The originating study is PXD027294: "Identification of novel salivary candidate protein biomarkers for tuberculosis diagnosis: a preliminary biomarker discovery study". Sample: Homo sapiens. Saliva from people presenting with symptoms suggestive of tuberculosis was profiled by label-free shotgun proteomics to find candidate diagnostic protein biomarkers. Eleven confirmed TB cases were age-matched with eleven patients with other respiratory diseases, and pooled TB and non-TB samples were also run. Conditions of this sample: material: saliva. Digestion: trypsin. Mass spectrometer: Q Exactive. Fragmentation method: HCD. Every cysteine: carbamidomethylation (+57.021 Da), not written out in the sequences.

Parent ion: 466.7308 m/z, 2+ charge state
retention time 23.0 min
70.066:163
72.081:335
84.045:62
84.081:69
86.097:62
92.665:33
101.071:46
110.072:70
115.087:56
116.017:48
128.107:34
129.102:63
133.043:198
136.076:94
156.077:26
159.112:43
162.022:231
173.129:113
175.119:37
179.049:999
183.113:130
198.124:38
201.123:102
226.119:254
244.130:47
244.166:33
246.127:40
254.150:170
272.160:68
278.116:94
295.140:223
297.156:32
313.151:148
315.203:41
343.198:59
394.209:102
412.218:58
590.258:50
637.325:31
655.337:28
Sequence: VTAAPQSVC
Posterior probability: 99%
Chemical formula: C38H65N11O14S
Monoisotopic mass: 931.4433 Da
Error: +4.0 ppm
Intensity explained: 78%
Cleavages seen: 5 of 8
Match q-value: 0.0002
Source protein: Alpha-2-macroglobulin (A2M, P01023)
Organism: Homo sapiens
Measured neutral mass: 931.447 Da
Peptide ends: one end was not made by the enzyme
Order taken from the database: V1-T2, P5-S7
Peaks accounted for: 179.049 = y1, 278.116 = y2, 590.258 = y5, 201.123 = b2, 272.160 = b3, 343.198 = b4, 655.337 = b7, 183.113 = b2-H2O, 254.150 = b3-H2O, 637.325 = b7-H2O, 173.129 = a2, 244.166 = a3, 315.203 = a4, 198.124 = int. PQ-CO, 226.119 = int. PQ, 244.130 = int. TAA, 295.140 = int. PQS-H2O, 297.156 = int. APQ, 313.151 = int. PQS, 412.218 = int. PQSV, 70.066 = imm. P, 72.081 = imm. V, 84.045 = imm. Q-NH3, 101.071 = imm. Q, 133.043 = imm. C(cam)